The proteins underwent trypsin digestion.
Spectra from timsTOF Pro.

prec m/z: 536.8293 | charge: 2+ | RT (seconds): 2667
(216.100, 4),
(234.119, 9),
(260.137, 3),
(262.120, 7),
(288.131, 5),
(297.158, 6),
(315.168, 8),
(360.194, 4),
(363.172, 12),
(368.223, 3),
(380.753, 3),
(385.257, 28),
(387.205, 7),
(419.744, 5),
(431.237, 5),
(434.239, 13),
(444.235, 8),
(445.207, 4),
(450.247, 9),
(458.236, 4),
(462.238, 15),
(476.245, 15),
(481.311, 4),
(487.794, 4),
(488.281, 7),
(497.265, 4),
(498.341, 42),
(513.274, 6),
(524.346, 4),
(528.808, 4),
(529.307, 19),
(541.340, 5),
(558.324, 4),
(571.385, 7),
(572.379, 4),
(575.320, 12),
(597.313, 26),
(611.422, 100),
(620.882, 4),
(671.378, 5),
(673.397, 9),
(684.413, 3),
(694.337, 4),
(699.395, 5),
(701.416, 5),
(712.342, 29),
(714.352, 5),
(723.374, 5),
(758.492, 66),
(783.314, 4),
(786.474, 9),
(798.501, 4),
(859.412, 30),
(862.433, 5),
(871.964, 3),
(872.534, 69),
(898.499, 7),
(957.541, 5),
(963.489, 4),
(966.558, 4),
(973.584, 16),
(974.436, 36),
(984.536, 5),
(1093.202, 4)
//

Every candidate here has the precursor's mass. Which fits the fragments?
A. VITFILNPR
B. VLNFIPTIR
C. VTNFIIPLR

Candidate C, VTNFIIPLR.

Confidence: 99%
Fragment annotation: 385.257 (y3), 498.341 (y4), 611.422 (y5), 758.492 (y6), 872.534 (y7), 973.584 (y8), 315.168 (b3), 462.238 (b4), 575.320 (b5), 368.223 (y3-NH3), 481.311 (y4-NH3), 297.158 (b3-H2O), 445.207 (b4-NH3), 671.378 (b6-NH3), 434.239 (a4), 216.100 (int TN), 262.120 (int NF)
Probably co-isolated: VDFDFFQR/2 at m/z 537.26, with 450.247 (y3), 597.313 (y4), 712.342 (y5), 859.412 (y6), 974.436 (y7)